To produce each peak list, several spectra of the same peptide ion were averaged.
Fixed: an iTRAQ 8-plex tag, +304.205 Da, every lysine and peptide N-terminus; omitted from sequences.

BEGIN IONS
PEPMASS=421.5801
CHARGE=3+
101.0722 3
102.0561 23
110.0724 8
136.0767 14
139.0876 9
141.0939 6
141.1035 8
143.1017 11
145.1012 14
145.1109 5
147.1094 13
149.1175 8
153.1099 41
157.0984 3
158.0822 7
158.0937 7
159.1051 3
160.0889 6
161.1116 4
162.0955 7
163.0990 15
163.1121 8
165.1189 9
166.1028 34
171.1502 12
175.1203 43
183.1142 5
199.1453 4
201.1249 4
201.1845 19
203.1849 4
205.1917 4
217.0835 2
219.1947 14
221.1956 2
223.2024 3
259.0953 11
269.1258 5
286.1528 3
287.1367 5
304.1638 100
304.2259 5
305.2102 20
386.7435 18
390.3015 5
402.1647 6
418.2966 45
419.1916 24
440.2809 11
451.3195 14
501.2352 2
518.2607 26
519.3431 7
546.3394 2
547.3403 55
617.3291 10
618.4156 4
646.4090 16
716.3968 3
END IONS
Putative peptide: LEVVVN[Deamidated]ER
Estimated confidence: secure
Other candidates: n/a
Calculated monoisotopic mass: 1261.7185 Da; Bond coverage: 7 of 7; Protein's organism: Escherichia coli
Peak assignments: Imm-E 102.0561, y_1-NH3 158.0937, internal-VV-CO 171.1502, y_1 175.1203, internal-VV 199.1453, y_2-H2O 286.1528, y_2-NH3 287.1367, y_2 304.1638, tag ion 305.2102, a_1 390.3015, y_3-NH3 402.1647, b_1 418.2966, y_3 419.1916, y_4-NH3 501.2352, y_4 518.2607, a_2 519.3431, b_2 547.3403, y_5 617.3291, a_3 618.4156, b_3 646.4090, y_6 716.3968

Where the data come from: In terms of species, the sample is from Escherichia coli. The method of fragmentation was HCD.